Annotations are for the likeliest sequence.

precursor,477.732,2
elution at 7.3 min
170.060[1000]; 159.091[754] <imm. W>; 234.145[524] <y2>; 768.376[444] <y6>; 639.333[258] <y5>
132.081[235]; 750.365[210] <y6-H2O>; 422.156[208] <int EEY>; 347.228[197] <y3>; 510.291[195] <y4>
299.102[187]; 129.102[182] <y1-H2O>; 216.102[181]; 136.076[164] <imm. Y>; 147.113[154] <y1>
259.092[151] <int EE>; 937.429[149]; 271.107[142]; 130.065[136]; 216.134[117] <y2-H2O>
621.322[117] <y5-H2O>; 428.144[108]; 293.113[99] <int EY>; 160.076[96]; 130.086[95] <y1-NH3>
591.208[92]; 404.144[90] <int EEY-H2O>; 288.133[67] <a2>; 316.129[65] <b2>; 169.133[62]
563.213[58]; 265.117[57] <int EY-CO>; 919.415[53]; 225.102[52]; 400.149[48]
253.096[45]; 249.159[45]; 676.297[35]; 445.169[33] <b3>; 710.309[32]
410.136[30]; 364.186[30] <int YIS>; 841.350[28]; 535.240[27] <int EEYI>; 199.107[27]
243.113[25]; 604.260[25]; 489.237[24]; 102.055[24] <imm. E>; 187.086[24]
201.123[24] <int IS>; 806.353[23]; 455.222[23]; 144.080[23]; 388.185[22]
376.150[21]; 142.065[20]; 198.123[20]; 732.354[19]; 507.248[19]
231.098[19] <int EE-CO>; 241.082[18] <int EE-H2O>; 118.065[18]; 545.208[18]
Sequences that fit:
- WEEYISK, 0.99
Formula: C45H63N9O14
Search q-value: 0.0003
Stretches of unproven order: none

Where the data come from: Sample conditions: material: cells. Digestion protease: trypsin. The data come from Orbitrap Fusion Lumos.